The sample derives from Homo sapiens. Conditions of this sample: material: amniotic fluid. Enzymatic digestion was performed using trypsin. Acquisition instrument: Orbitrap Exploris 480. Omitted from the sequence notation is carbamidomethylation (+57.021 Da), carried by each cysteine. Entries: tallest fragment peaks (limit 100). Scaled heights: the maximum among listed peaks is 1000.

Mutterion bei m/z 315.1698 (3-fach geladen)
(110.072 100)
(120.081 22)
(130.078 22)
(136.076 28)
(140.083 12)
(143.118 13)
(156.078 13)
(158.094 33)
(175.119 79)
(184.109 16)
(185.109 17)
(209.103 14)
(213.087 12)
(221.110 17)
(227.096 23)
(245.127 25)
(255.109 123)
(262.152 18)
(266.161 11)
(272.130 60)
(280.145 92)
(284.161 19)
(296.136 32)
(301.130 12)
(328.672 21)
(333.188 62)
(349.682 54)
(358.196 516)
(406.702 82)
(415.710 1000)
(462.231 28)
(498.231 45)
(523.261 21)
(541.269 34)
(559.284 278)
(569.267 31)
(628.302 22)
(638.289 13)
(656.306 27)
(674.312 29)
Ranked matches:
* IDRPEASR, 99%
PTMs: none
Formula: C38H66N14O14
Calculated mass: 942.4883 Da
Precursor error: -0.8 ppm
Share of listed intensity explained: 77%
Bond coverage: 7 of 7
Protein's organism: Homo sapiens
Precursor neutral mass: 942.488 Da
Stretches of unproven order: none
Assignments: 158.09: y1-NH3 | 175.12: y1 | 184.11: b3-H2O++ | 245.13: y2-NH3 | 262.15: y2 | 280.15: y5++ | 333.19: y3 | 349.68: y6-NH3++ | 358.20: y6++ | 406.70: y7-H2O++ | 415.71: y7++ | 462.23: y4 | 498.23: internal-DRPE | 541.27: y5-H2O | 559.28: y5